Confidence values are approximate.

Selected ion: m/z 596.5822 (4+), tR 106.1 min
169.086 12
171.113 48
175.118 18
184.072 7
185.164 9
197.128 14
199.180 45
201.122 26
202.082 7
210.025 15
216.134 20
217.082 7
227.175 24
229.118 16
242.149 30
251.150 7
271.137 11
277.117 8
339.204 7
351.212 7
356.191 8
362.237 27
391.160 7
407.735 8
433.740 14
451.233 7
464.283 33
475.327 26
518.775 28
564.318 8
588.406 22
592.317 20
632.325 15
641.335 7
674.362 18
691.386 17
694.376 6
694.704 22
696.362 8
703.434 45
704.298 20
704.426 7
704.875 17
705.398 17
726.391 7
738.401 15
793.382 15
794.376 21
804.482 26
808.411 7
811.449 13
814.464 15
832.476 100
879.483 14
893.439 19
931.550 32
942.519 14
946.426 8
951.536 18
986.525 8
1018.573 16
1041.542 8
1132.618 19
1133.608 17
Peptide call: GLLQNVHLVFENSVEDILSKK selected as M+1
Certainty: probable
Runners-up: none
Formula: C107H176N28O33
From protein: Thrombospondin-2 (THBS2, P35442)
Protein positions: 204-224
Species: Homo sapiens
Neutral mass: 2382.300 Da (M+1 peak)
Fragment matches:
mz,ion
362.237,y3 +SKK
475.327,y4 +L
588.406,y5 +I
703.434,y6 +D
832.476,y7 +E
931.550,y8 +V
1018.573,y9 +S
1132.618,y10 +N
704.875,y12++ +FE
879.483,y15++ +HLV
171.113,b2 +GL
726.391,b13++
814.464,y7-H2O
407.735,y7-H2O++
696.362,y12-NH3++
1041.542,y18-NH3++
674.362,b12-NH3++
356.191,int(LQN)
391.160,int(FEN)

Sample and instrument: Sample origin: Homo sapiens. Enzyme: trypsin. These are HCD spectra.